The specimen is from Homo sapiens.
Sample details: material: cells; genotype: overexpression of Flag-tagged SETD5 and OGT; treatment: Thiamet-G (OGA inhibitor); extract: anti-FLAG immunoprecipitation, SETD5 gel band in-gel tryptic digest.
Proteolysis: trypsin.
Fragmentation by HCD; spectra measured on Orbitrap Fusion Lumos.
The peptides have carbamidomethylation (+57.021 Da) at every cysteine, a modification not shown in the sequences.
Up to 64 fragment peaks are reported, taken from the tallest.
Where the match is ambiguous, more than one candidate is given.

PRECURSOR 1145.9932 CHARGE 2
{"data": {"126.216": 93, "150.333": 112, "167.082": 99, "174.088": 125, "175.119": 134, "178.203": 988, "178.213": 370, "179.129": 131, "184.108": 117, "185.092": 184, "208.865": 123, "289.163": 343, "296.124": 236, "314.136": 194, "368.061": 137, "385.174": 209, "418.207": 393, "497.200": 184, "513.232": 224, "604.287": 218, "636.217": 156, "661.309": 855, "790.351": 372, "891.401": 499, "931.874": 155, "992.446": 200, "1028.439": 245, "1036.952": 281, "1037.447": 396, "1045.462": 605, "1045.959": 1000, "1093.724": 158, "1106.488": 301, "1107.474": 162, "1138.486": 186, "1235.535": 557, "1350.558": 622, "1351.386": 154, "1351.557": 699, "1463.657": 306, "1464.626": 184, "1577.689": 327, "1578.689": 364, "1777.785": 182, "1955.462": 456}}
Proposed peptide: NSPSEAQNLDENTTEGWENR
ID confidence: near certain, 99%
Mods: none
Intensity explained: 71%
Bond coverage: 14 of 19
Source protein: Histone-lysine N-methyltransferase SETD5 (SETD5, Q9C0A6)
Taxon: Homo sapiens
Marked peaks: 175.119 is y1, 289.163 is y2, 418.207 is y3, 604.287 is y4, 661.309 is y5, 790.351 is y6, 891.401 is y7, 992.446 is y8, 1106.488 is y9, 1235.535 is y10, 1350.558 is y11, 1463.657 is y12, 1577.689 is y13, 1045.462 is y18^2, 1036.952 is y18-NH3^2, 497.200 is b5-H2O, 174.088 is a2, 167.082 is internal-SP-H2O, 185.092 is internal-SP, 296.124 is internal-PSE-H2O, 314.136 is internal-PSE, 385.174 is internal-PSEA, 513.232 is internal-PSEAQ, 1037.447 is y18-NH3^2 13C, 1045.959 is y18^2 13C, 1351.557 is y11 13C, 1578.689 is y13 13C